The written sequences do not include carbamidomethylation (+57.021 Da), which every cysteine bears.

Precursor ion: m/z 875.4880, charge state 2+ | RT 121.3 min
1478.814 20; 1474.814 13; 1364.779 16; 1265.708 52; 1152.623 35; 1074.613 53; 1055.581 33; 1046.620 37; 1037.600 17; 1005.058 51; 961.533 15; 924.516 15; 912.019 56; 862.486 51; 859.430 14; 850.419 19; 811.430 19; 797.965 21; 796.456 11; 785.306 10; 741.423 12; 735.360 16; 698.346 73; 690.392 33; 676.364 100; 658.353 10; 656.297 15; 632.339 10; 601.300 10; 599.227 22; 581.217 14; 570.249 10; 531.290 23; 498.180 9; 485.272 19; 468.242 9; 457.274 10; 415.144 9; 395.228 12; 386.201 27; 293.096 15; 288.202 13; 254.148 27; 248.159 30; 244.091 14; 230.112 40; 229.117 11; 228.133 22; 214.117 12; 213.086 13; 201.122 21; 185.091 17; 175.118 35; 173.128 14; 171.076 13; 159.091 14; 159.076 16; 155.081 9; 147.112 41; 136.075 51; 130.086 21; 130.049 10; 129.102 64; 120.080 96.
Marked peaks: {"147.11": "y(1)", "248.16": "y(2)", "395.23": "y(3)", "676.36": "y(6)", "1152.62": "y(10)", "1265.71": "y(11)", "1364.78": "y(12)", "1478.81": "y(13)", "796.46": "y(14)(2+)", "159.08": "b(2)", "386.20": "b(4)", "485.27": "b(5)", "735.36": "b(7)", "961.53": "b(9)", "1074.61": "b(10)", "129.10": "y(1)-H2O", "130.09": "y(1)-NH3", "658.35": "y(6)-H2O", "254.15": "b(3)-H2O", "468.24": "b(5)-NH3", "457.27": "a(5)", "1046.62": "a(10)", "120.08": "immonium F"}
Candidates, best first: {"ASINVLDLIIPPSFTK with a sodium ion in place of a proton (+21.982 Da); the site is not settled": 0.90}
From protein: Titin (Ttn, A2ASS6)
Protein's organism: Mus musculus
Neutral mass: 1748.961 Da

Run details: Organism: Mus musculus. Recorded for this sample: strain: C57BL/6J; material: quadriceps muscle; extract: multiplexed kinase inhibitor bead enrichment. Proteins were digested with trypsin. Spectra were recorded on Q Exactive HF using HCD fragmentation.